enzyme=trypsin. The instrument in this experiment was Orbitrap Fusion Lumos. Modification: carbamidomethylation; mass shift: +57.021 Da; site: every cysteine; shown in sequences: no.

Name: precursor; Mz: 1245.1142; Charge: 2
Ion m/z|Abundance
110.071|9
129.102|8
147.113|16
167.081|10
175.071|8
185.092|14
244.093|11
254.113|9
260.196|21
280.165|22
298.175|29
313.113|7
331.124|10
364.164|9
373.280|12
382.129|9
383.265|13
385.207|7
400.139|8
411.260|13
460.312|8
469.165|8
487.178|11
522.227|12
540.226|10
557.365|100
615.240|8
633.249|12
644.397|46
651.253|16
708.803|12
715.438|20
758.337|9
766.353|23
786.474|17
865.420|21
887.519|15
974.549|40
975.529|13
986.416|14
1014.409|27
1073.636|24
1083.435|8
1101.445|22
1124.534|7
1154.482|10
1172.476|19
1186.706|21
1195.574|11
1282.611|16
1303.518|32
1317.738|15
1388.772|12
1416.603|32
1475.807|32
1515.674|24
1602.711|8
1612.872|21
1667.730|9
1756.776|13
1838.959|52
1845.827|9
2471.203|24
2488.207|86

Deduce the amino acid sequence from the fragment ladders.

Charge 2+ and m/z 1245.1142 put the neutral mass of the precursor at 2488.214 Da.

y ladder from the C-terminus, baseline water + proton = 19.018:
y1 147.113: +128.095 = K
y2 260.196: +113.083 = L/I
y3 373.280: +113.084 = L/I
y4 460.312: +87.032 = S
y5 557.365: +97.053 = P
y6 644.397: +87.032 = S
y7 715.438: +71.041 = A
y8 786.474: +71.036 = A
y9 887.519: +101.045 = T
y10 974.549: +87.030 = S
y12 1186.706: +212.157 = a gap consistent with L/I + V
y13 1317.738: +131.032 = M
y14 1388.772: +71.034 = A
y15 1475.807: +87.035 = S
y16 1612.872: +137.065 = H
y18 1838.959: +226.087 = a gap consistent with E + P
MH+ exceeds the last y ion by 650.26, corresponding to an open gap

b series, N-terminal end first, starting from the mass of a proton (1.007):
b2 175.071: +174.064 = perhaps S + S
b? 651.253: +476.182 = an open gap
b? 1014.409: +363.156 = an open gap
b? 1101.445: +87.036 = S
b? 1172.476: +71.031 = A
b? 1303.518: +131.042 = M
b? 1416.603: +113.085 = L/I
b? 1515.674: +99.071 = V
b? 1602.711: +87.037 = S
b? 1845.827: +243.116 = a gap consistent with D + K, or G + W, or R + S

Putting the steps together: <174.064><476.182><226.087>HSAMLVSTAASPSLLK. This is not a full sequence. L = Leu or Ile.

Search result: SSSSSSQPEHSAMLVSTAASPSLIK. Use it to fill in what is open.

174.064 Da is SS, whose residues add up to 174.064.
476.182 Da is SSSSQ, whose residues add up to 476.187.
226.087 Da is PE, whose residues add up to 226.095.
The peptide's calculated mass is 2488.212 Da.

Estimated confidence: 99%
Peak identities: y1 = 147.113, y2 = 260.196, y3 = 373.280, y4 = 460.312, y5 = 557.365, y6 = 644.397, y7 = 715.438, y8 = 786.474, y9 = 887.519, y10 = 974.549, y12 = 1186.706, y13 = 1317.738, y14 = 1388.772, y15 = 1475.807, y16 = 1612.872, y18 = 1838.959, b2 = 175.071, b7 = 651.253, b10 = 1014.409, b11 = 1101.445, b12 = 1172.476, b13 = 1303.518, b14 = 1416.603, b14^2 = 708.803, b15 = 1515.674, b15^2 = 758.337, b16 = 1602.711, b19 = 1845.827, y1-18 = 129.102, b3-18 = 244.093, b4-18 = 331.124, b7-18 = 633.249, b11-18 = 1083.435, b12-18 = 1154.482, b18-18 = 1756.776, a10 = 986.416, int. SP-18 = 167.081, int. SP = 185.092, int. PSL-18 = 280.165, int. PSL = 298.175, int. SPSL = 385.207, int. PSLI = 411.260, int. PEHSA = 522.227, imm(H) = 110.071